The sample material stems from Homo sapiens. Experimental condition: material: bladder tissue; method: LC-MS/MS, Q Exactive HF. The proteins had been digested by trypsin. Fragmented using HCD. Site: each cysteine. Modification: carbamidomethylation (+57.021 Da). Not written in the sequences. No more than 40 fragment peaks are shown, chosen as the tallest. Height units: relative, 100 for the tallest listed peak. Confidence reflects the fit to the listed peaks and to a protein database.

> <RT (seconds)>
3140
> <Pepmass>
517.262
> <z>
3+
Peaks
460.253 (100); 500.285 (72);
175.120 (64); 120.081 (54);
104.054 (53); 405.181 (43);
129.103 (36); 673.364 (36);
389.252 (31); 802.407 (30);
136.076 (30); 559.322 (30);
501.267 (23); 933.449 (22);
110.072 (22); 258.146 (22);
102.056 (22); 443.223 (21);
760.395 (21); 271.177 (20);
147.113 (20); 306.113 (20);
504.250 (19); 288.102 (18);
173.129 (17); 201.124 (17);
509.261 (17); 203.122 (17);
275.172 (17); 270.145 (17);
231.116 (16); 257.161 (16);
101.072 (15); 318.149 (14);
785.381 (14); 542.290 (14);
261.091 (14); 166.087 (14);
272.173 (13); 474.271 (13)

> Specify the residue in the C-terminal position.
K, that is, lysine.

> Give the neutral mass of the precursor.
Neutral mass: 1548.764 Da; formula: (m/z − 1.00728) × 3.

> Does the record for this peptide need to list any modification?
No modification to report.

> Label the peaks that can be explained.
101.072 imm. Q; 102.056 imm. E; 104.054 imm. M; 129.103 y(1)-H2O; 147.113 y(1); 173.129 a(2); 201.124 b(2); 203.122 int(MV-CO); 231.116 int(MV); 257.161 y(2)-H2O; 258.146 y(2)-NH3; 261.091 int(ME); 270.145 b(3)-H2O; 275.172 y(2); 288.102 int(SSM-H2O); 306.113 int(SSM); 318.149 int(SMV); 405.181 int(SSMV); 443.223 y(4)-NH3; 460.253 y(4); 542.290 y(5)-NH3; 559.322 y(5); 673.364 y(6); 785.381 y(7)-NH3; 802.407 y(7); 933.449 y(8)

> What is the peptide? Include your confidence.
1. ISSMVVMENVGQQK (confidence 99%)

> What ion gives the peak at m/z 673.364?
The ion y(6) accounts for m/z 673.364: the last 6 residues (NVGQQK), charge 1+.

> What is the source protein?
ATP-dependent DNA helicase Q1 (RECQL, P46063), residues 426 to 439.

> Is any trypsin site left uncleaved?
Missed sites: 0.

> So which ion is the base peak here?
Peak at m/z 460.253, assigned y(4): the last 4 residues (GQQK), charge 1+.